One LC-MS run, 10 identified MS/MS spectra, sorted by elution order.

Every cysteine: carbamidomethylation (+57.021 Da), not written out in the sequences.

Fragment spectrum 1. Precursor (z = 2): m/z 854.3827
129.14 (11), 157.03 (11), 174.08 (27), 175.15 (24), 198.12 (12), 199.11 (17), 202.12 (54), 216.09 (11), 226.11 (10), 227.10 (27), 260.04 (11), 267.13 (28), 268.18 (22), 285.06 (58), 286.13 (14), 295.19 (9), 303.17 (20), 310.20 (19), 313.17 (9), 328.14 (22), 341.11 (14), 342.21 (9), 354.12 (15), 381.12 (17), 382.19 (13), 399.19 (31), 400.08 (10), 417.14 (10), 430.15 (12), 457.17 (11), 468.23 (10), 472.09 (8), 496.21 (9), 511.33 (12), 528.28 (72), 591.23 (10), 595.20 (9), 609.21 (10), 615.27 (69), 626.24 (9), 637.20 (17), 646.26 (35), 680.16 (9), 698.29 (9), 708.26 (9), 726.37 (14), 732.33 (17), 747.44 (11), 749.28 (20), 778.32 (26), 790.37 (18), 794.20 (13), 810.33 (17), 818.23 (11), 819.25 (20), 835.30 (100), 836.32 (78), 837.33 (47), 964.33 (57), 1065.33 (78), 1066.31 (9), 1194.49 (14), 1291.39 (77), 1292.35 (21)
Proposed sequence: NSTNPETEGYSPQQR [secure]
Chemical formula: C69H106N22O29
Protein match: Uncharacterized protein (SPN3US_0242, G5DEY5)
Ions assigned:
* 157.03 = y1-H2O
* 174.08 = a2
* 202.12 = b2
* 285.06 = b3-H2O or y2-H2O
* 303.17 = y2 or b3
* 399.19 = b4-H2O
* 417.14 = b4
* 496.21 = b5-H2O
* 528.28 = y4
* 615.27 = y5
* 626.24 = b6-NH3
* 646.26 = y11^2+
* 726.37 = b7-H2O
* 778.32 = y6
* 835.30 = y7
* 964.33 = y8
* 1065.33 = y9
* 1066.31 = y9 isotope
* 1194.49 = y10
* 1291.39 = y11
* 1292.35 = y11 isotope

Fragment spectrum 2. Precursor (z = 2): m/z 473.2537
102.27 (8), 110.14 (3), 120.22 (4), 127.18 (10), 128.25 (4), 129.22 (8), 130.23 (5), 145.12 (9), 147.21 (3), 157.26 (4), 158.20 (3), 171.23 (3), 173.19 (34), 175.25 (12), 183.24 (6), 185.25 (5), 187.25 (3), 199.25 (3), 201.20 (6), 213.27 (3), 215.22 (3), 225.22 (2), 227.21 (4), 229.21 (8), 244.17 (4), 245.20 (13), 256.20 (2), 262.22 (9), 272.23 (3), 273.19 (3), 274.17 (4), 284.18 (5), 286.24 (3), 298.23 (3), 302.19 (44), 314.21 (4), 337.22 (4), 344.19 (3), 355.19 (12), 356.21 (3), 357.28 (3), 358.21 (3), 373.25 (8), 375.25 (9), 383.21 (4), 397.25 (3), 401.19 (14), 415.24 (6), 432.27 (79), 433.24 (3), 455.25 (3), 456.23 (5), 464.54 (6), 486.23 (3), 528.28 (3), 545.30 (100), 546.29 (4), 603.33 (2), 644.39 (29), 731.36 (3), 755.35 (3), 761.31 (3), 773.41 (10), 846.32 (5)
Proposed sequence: GDEVIGLSR [secure]
Chemical formula: C39H68N12O15
Protein match: Uncharacterized protein (SPN3US_0103, G5DEJ6)
Ions assigned:
* 145.12 = a2
* 173.19 = b2
* 175.25 = y1
* 244.17 = y2-H2O
* 245.20 = y2-NH3
* 262.22 = y2
* 274.17 = a3
* 284.18 = b3-H2O
* 302.19 = b3
* 357.28 = y3-H2O
* 373.25 = a4
* 375.25 = y3
* 383.21 = b4-H2O
* 401.19 = b4
* 415.24 = y4-NH3
* 432.27 = y4
* 433.24 = y4 isotope
* 545.30 = y5
* 546.29 = y5 isotope
* 644.39 = y6
* 773.41 = y7

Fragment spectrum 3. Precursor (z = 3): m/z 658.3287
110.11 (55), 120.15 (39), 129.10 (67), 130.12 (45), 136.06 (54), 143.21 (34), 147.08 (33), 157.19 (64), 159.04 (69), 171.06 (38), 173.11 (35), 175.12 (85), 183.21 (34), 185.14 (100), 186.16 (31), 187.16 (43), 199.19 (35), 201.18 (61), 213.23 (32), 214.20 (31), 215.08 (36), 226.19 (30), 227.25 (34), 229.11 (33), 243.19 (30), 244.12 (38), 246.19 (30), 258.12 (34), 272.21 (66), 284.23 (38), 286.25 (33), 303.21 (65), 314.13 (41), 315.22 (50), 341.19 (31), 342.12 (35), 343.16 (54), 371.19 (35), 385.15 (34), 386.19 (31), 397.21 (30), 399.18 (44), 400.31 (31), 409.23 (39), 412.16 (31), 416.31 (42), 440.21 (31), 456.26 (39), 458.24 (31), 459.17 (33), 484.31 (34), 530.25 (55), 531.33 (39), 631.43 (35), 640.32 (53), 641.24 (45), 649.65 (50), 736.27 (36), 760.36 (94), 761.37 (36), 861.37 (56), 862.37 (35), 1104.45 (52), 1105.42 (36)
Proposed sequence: IAEAAWQVNETTENIGAR [secure]
Chemical formula: C84H133N25O30
Ions assigned:
* 157.19 = a2 or y1-H2O
* 159.04 = imm. W
* 175.12 = y1
* 185.14 = b2
* 246.19 = y2
* 286.25 = a3
* 303.21 = y3
* 314.13 = b3
* 385.15 = b4
* 416.31 = y4
* 456.26 = b5
* 530.25 = y5
* 760.36 = y7
* 761.37 = y7 isotope
* 861.37 = y8
* 862.37 = y8 isotope
* 1104.45 = y10
* 1105.42 = y10 isotope

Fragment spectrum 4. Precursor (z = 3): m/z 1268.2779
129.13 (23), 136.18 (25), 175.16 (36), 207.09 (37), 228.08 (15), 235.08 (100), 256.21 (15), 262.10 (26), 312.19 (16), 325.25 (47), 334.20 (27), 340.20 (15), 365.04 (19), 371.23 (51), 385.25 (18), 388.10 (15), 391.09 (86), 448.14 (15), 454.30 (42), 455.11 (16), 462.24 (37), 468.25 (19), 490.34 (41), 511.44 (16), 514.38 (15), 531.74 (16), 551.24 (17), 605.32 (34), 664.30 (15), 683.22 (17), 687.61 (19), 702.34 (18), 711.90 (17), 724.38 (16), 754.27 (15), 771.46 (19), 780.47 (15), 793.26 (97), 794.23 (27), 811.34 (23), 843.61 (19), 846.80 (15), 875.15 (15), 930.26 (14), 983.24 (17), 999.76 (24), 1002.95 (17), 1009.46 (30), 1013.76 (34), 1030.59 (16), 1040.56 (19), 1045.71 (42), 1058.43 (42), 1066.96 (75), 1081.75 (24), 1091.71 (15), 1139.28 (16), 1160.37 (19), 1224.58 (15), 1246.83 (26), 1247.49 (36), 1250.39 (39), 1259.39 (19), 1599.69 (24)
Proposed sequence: AYVGVDPVKEPIPVRPTAHYTM(ox)GGIETDQNCESR [probable]
Chemical formula: C163H256N46O55S2
Ions assigned:
* 136.18 = imm. Y
* 175.16 = y1
* 207.09 = a2
* 235.08 = b2
* 262.10 = y2
* 334.20 = b3
* 391.09 = y3 or b4
* 490.34 = b5
* 551.24 = y4
* 605.32 = b6
* 683.22 = y12^2+ or b13^2+
* 702.34 = b7
* 780.47 = y20^3+
* 793.26 = y6
* 794.23 = y6 isotope
* 811.34 = b15^2+
* 1009.46 = y8
* 1013.76 = b19^2+
* 1030.59 = a10
* 1040.56 = b10-H2O
* 1058.43 = b10
* 1066.96 = y28^3+
* 1599.69 = y28^2+

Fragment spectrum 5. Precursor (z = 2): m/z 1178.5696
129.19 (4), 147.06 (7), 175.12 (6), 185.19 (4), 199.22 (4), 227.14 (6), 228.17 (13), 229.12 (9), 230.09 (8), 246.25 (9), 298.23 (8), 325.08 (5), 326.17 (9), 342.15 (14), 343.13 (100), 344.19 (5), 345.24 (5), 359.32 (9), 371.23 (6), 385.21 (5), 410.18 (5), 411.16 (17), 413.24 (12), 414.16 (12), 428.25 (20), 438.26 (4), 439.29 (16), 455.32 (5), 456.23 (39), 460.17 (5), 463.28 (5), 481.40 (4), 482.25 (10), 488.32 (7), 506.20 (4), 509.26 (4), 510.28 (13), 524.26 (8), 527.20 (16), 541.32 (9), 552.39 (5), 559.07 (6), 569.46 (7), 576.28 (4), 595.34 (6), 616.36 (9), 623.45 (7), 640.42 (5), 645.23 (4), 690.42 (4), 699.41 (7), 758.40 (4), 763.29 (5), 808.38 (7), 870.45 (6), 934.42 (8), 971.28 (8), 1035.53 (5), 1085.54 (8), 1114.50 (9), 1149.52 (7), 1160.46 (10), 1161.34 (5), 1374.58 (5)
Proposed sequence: LNDLLAYDSTTNTGNM(ox)QELVK [secure]
Chemical formula: C99H162N26O38S
Ions assigned:
* 129.19 = y1-H2O
* 147.06 = y1
* 228.17 = b2
* 246.25 = y2
* 325.08 = b3-H2O
* 326.17 = b3-NH3
* 342.15 = y3-NH3
* 343.13 = b3
* 359.32 = y3
* 428.25 = a4
* 438.26 = b4-H2O
* 439.29 = b4-NH3
* 456.23 = b4
* 488.32 = y4
* 541.32 = a5
* 552.39 = b5-NH3
* 569.46 = b5
* 616.36 = y5
* 623.45 = b6-NH3
* 640.42 = b6
* 763.29 = y6
* 934.42 = y8
* 1035.53 = y9
* 1149.52 = y10

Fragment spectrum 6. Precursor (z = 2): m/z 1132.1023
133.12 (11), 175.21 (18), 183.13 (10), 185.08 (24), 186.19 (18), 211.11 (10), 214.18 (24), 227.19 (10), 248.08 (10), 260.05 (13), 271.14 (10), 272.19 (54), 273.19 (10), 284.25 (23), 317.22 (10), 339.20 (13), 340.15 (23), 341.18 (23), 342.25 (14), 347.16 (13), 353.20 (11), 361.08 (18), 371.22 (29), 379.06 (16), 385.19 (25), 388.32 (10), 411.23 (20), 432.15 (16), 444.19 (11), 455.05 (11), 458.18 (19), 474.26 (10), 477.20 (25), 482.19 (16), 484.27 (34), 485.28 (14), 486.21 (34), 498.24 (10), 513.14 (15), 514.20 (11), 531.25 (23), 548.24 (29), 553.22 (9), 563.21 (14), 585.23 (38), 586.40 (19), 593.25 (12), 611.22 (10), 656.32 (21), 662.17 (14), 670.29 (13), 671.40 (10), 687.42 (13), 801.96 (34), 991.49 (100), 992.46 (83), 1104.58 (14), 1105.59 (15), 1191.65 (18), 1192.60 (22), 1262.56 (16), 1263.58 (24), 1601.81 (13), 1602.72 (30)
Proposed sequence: LAVCSMPLEASLPSHSVIVPR [secure]
Chemical formula: C99H167N27O29S2
Ions assigned:
* 175.21 = y1
* 185.08 = b2
* 272.19 = y2
* 284.25 = b3
* 353.20 = y3-H2O
* 371.22 = y3
* 444.19 = b4
* 484.27 = y4
* 485.28 = y4 isotope
* 513.14 = b5-H2O
* 531.25 = b5
* 662.17 = b6
* 670.29 = y6
* 991.49 = y9
* 1104.58 = y10
* 1191.65 = y11
* 1262.56 = y12
* 1601.81 = y15

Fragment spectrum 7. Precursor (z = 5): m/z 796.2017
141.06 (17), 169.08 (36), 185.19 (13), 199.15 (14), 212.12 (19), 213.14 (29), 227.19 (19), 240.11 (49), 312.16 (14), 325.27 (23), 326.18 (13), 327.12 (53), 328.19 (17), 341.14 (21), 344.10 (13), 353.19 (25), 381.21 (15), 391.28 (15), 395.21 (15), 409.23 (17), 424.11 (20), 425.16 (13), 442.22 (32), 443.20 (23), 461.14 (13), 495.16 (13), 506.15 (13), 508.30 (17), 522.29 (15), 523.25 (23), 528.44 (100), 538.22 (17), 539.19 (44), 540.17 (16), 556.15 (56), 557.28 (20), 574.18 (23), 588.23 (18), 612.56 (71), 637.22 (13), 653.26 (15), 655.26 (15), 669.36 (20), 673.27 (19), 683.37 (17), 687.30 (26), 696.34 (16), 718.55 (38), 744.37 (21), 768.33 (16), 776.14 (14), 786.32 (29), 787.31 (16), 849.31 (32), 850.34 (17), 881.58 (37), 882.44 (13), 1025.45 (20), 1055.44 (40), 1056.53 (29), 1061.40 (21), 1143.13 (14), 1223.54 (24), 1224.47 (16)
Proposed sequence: LTEDDIVPAAIPENTNPPLTNPNDPDPAPVDHVITFK [probable]
Chemical formula: C177H274N44O60
Protein match: Virion structural protein (SPN3US_0141, G5DEN4)
Ions assigned:
* 344.10 = b3
* 395.21 = y3
* 442.22 = b8^2+
* 508.30 = y4
* 528.44 = y9^2+
* 556.15 = b5-H2O
* 557.28 = b5-H2O isotope
* 574.18 = b5
* 612.56 = y11^2+
* 687.30 = b6
* 718.55 = y13^2+
* 744.37 = y6
* 768.33 = b7-H2O
* 786.32 = b7
* 787.31 = b7 isotope
* 881.58 = y16^2+
* 1025.45 = b10
* 1055.44 = y9
* 1056.53 = y9 isotope
* 1223.54 = y11
* 1224.47 = y11 isotope

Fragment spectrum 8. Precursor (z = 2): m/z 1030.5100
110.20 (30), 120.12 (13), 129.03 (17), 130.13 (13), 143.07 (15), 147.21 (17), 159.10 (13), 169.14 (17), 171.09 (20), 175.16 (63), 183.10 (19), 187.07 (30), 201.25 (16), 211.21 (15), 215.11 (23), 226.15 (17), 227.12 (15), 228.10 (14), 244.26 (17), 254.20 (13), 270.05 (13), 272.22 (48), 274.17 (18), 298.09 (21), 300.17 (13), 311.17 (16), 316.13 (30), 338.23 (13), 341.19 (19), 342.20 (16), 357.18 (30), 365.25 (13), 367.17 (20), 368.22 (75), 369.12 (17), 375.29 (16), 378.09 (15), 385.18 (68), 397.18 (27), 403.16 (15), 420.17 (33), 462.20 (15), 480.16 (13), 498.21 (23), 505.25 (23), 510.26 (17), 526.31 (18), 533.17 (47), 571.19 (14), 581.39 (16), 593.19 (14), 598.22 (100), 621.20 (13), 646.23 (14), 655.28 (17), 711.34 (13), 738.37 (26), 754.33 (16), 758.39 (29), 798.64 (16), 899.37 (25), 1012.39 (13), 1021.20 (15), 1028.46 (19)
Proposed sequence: TIGLLGGM(ox)SWESTIPYYR [secure]
Chemical formula: C94H142N22O28S
Ions assigned:
* 159.10 = imm. W
* 175.16 = y1
* 187.07 = a2
* 215.11 = b2
* 254.20 = b3-H2O
* 272.22 = b3
* 338.23 = y2
* 357.18 = a4
* 367.17 = b4-H2O
* 385.18 = b4
* 498.21 = b5
* 598.22 = y4
* 711.34 = y5
* 899.37 = y7
* 1028.46 = y8

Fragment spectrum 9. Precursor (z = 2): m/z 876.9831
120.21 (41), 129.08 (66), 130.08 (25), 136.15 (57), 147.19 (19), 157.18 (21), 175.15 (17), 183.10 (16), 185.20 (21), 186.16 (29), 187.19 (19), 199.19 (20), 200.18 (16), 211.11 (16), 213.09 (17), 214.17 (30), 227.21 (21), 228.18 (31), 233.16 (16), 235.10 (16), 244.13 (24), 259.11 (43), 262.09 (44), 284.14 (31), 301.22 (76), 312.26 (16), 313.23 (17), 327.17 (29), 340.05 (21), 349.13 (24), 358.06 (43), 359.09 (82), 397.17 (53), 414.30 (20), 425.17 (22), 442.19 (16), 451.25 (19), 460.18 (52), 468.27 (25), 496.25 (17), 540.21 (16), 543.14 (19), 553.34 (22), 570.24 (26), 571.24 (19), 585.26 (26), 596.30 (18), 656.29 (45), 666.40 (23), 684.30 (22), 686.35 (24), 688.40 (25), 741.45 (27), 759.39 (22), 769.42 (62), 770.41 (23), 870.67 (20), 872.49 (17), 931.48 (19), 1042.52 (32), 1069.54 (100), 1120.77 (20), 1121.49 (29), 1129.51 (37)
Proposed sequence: EEVLNVPGLGSMLLPGK [probable]
Chemical formula: C78H133N19O24S
Ions assigned:
* 129.08 = y1-H2O
* 147.19 = y1
* 186.16 = y2-H2O
* 259.11 = b2
* 284.14 = y3-NH3
* 301.22 = y3
* 340.05 = b3-H2O
* 358.06 = b3
* 397.17 = y4-NH3
* 414.30 = y4
* 585.26 = b5
* 656.29 = a6
* 666.40 = b6-H2O
* 684.30 = b6
* 1069.54 = y11

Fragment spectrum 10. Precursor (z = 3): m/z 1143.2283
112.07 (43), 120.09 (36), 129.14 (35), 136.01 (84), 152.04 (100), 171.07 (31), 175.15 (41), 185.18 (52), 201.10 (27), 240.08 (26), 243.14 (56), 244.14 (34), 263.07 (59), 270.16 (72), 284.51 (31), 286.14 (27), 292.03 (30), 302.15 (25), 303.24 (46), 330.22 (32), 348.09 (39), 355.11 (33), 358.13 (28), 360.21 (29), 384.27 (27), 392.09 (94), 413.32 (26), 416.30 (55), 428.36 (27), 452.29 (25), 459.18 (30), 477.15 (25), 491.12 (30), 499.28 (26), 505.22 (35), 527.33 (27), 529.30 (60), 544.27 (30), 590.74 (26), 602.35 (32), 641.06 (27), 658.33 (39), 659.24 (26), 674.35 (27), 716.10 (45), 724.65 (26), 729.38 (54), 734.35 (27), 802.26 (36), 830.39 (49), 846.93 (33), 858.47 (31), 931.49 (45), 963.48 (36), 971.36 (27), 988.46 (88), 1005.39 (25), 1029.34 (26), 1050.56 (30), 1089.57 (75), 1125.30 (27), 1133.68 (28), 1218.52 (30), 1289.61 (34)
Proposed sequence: FDEIPDFVQFAGVLADCTLAETGTTAELLQR [secure]
Chemical formula: C152H235N37O51S
Ions assigned:
* 120.09 = imm. F
* 152.04 = y2^2+
* 175.15 = y1
* 263.07 = b2
* 286.14 = y2-NH3
* 303.24 = y2
* 392.09 = b3
* 416.30 = y3
* 477.15 = a4
* 505.22 = b4
* 529.30 = y4
* 602.35 = b5
* 658.33 = y5
* 729.38 = y6
* 830.39 = y7
* 931.49 = y8
* 988.46 = y9
* 1089.57 = y10
* 1218.52 = y11
* 1289.61 = y12

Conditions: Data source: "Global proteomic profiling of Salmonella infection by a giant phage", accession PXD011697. The sample analysed here came from Salmonella phage SPN3US. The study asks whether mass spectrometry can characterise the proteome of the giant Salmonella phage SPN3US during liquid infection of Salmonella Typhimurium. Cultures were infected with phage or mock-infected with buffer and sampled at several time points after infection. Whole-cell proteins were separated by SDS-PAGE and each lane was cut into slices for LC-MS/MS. Conditions of this sample: material: cells; medium: M9CA medium with glucose. Enzyme used for proteolysis: trypsin. Acquired on Orbitrap Fusion Lumos. Low-resolution MS/MS; allow 0.5 m/z on fragment masses.